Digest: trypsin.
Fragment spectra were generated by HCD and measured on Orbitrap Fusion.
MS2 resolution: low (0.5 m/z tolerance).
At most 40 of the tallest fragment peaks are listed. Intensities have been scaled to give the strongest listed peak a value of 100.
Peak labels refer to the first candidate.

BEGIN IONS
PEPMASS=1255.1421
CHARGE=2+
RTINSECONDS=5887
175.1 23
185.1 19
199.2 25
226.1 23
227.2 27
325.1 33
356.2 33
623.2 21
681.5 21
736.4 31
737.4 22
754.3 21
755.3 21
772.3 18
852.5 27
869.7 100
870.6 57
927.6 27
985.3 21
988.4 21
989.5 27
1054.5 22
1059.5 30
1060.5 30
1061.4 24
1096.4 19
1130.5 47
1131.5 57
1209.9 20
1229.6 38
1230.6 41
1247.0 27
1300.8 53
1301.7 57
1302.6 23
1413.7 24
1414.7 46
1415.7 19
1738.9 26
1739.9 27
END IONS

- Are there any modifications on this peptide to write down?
  No reportable modification.

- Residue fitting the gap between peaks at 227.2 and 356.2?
  The gap comes to 129.0. The residue that fits is glutamate (E), residue mass 129.0.

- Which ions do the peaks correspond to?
  175.1 [y1]; 623.2 [y5]; 736.4 [y6]; 988.4 [y8]; 1059.5 [y9]; 1130.5 [y10]; 1229.6 [y11]; 1300.8 [y12]; 1413.7 [y13]; 227.2 [b2]; 356.2 [b3]; 772.3 [b7]; 1096.4 [b10]; 1209.9 [b11]; 754.3 [b7-H2O]; 755.3 [b7-NH3]; 199.2 [a2]; 869.7 [y16²⁺ or b8]; 1247.0 [parent-NH3²⁺]

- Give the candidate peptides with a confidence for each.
  LLEVSDDPQVLAVAAHDIGEYVR
Probability: 90%

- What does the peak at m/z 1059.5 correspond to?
  What appears at m/z 1059.5 is y9, namely the last 9 residues (AHDIGEYVR), charge 1+.

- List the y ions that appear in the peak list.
  y1, y5, y6, y8, y9, y10, y11, y12 and y13.